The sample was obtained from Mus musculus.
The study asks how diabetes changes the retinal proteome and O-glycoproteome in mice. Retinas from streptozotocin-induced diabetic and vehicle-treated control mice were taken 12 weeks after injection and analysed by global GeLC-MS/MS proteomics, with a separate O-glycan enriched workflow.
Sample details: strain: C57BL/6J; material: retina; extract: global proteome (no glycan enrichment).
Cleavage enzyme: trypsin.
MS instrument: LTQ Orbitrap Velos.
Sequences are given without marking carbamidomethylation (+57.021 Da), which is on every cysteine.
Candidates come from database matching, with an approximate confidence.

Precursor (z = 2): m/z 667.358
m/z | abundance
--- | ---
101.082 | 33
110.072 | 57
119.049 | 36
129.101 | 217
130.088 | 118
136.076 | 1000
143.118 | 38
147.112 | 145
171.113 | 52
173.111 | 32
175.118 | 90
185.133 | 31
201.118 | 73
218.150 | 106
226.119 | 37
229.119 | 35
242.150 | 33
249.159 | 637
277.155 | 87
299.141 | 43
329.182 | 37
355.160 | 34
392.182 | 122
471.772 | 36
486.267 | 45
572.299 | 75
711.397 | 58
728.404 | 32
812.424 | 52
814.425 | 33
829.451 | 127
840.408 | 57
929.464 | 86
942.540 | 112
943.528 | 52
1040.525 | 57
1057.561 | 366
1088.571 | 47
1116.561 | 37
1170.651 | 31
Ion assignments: y1 at 147.112, y2 at 218.150, y5 at 572.299, y6 at 728.404, y7 at 829.451, y8 at 942.540, y8++ at 471.772, y9 at 1057.561, y10 at 1170.651, b2 at 277.155, b3 at 392.182, b9 at 1116.561, y1-H2O at 129.101, y1-NH3 at 130.088, y3-H2O at 329.182, y7-NH3 at 812.424, y9-NH3 at 1040.525, a2 at 249.159, a9 at 1088.571, int PQ at 226.119, int ID at 229.119, int PQE at 355.160, int DITR at 486.267, Imm-Y at 136.076
Call: YIDITRPQEAK
Chance of being right: 0.99
Modifications: none; Elemental formula: C59H96N16O19; Theoretical neutral mass: 1332.7038 Da; Explained intensity: 82%; Cleavages seen: 8 of 10; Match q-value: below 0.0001; From protein: Reticulon-1 (Rtn1, Q8K0T0); Taxon: Mus musculus; Measured neutral mass: 1332.701 Da; Residues the ladder does not order: P7-E9